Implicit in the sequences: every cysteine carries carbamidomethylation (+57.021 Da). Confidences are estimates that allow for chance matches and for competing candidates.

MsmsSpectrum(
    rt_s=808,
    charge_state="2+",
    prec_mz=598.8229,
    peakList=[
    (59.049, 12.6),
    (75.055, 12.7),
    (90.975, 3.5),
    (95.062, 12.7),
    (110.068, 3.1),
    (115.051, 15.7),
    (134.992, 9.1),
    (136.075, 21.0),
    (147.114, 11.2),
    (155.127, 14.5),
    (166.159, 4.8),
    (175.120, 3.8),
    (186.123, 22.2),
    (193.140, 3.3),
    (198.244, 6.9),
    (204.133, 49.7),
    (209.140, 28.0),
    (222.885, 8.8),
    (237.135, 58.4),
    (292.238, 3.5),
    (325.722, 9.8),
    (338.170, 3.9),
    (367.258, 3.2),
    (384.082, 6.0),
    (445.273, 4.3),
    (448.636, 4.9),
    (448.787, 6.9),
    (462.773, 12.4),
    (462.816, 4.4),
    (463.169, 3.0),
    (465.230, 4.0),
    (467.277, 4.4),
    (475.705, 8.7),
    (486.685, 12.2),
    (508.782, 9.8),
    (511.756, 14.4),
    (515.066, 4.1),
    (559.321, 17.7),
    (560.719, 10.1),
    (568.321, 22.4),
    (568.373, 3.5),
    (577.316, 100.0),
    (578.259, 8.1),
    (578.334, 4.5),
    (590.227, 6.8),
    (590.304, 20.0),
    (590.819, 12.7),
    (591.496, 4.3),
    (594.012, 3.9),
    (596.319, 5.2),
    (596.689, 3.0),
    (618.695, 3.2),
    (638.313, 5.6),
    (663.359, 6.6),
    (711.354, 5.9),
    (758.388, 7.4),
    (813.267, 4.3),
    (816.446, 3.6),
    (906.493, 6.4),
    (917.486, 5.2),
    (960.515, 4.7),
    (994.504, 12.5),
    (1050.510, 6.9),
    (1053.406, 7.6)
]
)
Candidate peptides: {"HVTK[Carbamyl]EGGQLGK": 0.90}
Modified residues: carbamylation on K4
Molecular formula: C50H85N17O17
Calculated mass: 1195.6309 Da
Explained intensity: 31%
Protein's organism: Haloferax mediterranei
Observed mass: 1195.631 Da
Fragment ions: 147.114 is y1 | 186.123 is y2-18 | 204.133 is y2 | 209.140 is a2 | 237.135 is b2 | 445.273 is y4 | 559.321 is y6 | 590.304 is precursor-17^2+ | 638.313 is b5 | 960.515 is y9

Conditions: Sampled organism(s): Haloferax mediterranei ATCC 33500. Membrane pellet solubilised with Triton X-100, enriched by DEAE-Sepharose then Q-Sepharose; TCA precipitation, reduction, alkylation, trypsin in-solution digestion, C18 desalting; Agilent 1290 LC with AdvanceBio peptide mapping column, 6550 QTOF, positive ESI, Auto MS/MS top 20. The sample: strain: R-4 (ATCC 33500); material: membrane fraction (detergent micelles); genotype: wild type; treatment: anaerobic with 50 mM nitrate (denitrifying); time: 6 days anaerobic incubation; medium: 20% salt water with 0.5% yeast extract; extract: Triton X-100 solubilised membrane proteins; method: reversed-phase peptide LC, positive ESI QTOF, Auto MS/MS. The proteins underwent trypsin digestion. Ions fragmented via CID.